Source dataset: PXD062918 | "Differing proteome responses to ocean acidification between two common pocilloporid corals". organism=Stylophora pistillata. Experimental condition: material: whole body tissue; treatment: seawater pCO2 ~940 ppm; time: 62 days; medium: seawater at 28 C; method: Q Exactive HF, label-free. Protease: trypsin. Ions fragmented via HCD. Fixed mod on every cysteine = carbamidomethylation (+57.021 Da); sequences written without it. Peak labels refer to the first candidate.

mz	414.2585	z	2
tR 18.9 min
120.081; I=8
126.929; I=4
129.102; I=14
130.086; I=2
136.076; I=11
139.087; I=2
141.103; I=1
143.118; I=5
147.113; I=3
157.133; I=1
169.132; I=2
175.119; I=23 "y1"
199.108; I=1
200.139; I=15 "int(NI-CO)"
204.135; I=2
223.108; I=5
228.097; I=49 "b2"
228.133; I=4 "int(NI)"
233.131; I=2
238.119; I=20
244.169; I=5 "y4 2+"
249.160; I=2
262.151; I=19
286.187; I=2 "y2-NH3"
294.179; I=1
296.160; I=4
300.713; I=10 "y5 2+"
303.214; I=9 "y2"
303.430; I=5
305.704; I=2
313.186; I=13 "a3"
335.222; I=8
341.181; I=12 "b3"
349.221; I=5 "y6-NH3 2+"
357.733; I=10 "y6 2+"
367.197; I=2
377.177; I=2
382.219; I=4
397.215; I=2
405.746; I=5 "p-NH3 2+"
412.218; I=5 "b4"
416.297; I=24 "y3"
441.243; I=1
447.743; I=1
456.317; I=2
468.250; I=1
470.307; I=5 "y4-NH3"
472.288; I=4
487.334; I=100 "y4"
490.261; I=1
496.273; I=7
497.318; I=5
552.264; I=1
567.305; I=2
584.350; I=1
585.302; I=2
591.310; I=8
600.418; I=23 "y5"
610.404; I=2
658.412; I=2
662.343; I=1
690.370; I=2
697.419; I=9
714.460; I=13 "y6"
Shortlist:
#1 [+42.0106]-ANIAIKR, uncertain, 50%
#2 [+42.0106]-ANLALKR, uncertain, 50%
Measured neutral mass: 826.502 Da